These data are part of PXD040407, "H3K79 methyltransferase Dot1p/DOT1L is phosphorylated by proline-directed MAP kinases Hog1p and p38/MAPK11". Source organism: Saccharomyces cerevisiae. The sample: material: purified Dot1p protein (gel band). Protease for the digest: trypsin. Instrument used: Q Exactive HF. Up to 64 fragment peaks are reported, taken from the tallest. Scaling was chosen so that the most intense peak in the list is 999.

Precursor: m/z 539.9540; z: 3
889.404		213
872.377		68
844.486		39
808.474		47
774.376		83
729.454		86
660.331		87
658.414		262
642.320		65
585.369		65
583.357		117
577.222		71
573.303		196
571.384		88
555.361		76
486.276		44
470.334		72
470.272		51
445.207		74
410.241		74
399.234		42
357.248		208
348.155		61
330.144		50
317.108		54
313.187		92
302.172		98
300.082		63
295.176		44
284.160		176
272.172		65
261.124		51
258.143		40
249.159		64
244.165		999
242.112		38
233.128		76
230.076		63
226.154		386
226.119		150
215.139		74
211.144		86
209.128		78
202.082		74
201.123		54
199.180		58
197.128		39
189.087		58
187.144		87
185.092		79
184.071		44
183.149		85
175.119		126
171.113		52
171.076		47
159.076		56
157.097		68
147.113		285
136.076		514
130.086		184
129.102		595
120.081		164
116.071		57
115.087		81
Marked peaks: 129.10 [y1-H2O] | 130.09 [y1-NH3] | 136.08 [immonium Y] | 147.11 [y1] | 157.10 [b3^2] | 159.08 [internal AS] | 171.08 [internal ST-H2O] | 183.15 [internal LP-CO] | 184.07 [internal SN-H2O] | 185.09 [internal PS] | 187.14 [internal TI-CO] | 189.09 [internal ST] | 197.13 [internal TI-H2O] | 202.08 [internal SN] | 209.13 [b2-NH3] | 211.14 [internal LP] | 215.14 [internal TI] | 226.15 [b2] | 230.08 [internal ND] | 233.13 [internal PY-CO] | 244.17 [y2] | 261.12 [internal PY] | 284.16 [internal STI-H2O] | 295.18 [b3-H2O] | 302.17 [internal STI] | 313.19 [b3] | 317.11 [internal SND] | 330.14 [internal SPY-H2O] | 348.16 [internal SPY] | 357.25 [y3] | 410.24 [b4] | 445.21 [b8^2] | 470.33 [y4] | 571.38 [y5] | 573.30 [b5] | 577.22 [internal PYSND] | 642.32 [b6-H2O] | 658.41 [y6] | 660.33 [b6] | 729.45 [y7] | 774.38 [b7] | 844.49 [y8] | 872.38 [b8-NH3] | 889.40 [b8]
Top candidate: KPSPYSNDASTILPK
ID confidence: 0.99
Molecular formula: C72H116N18O24
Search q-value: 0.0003
Measured neutral mass: 1616.840 Da
Stretches of unproven order: K1-P2